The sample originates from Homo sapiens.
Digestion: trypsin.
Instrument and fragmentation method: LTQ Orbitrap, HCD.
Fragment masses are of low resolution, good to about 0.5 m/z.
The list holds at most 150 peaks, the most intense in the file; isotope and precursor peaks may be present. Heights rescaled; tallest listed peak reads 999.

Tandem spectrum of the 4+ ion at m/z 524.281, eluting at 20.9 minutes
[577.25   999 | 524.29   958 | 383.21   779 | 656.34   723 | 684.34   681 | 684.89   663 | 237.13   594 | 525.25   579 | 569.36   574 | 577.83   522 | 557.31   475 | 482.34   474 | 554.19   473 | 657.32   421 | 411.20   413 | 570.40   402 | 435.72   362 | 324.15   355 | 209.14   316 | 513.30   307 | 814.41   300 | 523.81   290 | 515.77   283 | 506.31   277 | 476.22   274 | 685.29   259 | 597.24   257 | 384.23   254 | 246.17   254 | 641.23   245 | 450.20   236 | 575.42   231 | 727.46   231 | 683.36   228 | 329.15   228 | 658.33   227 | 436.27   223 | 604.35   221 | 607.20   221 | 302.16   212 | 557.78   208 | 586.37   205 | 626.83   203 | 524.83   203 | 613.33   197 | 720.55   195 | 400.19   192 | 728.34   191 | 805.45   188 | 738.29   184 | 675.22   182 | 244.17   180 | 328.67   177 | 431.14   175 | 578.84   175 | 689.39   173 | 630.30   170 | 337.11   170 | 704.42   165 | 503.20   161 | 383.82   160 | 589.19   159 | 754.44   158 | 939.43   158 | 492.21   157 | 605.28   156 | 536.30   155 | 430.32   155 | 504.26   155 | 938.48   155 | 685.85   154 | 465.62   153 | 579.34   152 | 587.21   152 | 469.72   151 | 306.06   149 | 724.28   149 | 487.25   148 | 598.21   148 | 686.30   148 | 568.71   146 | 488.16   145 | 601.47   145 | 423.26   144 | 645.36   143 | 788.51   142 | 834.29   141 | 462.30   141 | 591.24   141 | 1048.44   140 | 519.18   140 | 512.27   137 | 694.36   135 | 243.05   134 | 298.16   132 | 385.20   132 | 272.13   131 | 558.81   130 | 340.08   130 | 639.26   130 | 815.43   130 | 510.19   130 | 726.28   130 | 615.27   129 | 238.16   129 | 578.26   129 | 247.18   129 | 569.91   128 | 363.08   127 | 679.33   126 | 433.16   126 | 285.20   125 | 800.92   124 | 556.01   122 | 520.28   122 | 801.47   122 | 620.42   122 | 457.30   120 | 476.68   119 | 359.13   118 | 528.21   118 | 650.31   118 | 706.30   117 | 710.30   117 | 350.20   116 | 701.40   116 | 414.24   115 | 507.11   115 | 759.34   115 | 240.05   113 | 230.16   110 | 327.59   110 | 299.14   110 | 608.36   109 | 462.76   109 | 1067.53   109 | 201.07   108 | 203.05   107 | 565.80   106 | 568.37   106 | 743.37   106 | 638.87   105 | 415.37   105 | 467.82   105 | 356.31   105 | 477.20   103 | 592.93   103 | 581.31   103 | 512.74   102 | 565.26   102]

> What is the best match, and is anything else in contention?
{"MGIKTVAIHSDVDASSVHVK": "very strong, 99%"}

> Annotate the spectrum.
246.17 [y2], 302.16 [b3], 383.21 [y3], 430.32 [b4], 482.34 [y4], 513.30 [b5-H2O], 569.36 [y5], 577.25 [b11++], 613.33 [b6-NH3], 626.83 [b12++], 630.30 [b6], 656.34 [y6], 683.36 [b7-H2O], 684.34 [b13++], 701.40 [b7], 727.46 [y7], 814.41 [b8], 815.43 [b8 isotope]

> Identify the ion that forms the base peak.
At m/z 577.25: b11++, corresponding to the first 11 residues (MGIKTVAIHSD), charge 2+.

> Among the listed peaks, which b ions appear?
b3, b4, b6, b7, b8, b11, b12 and b13.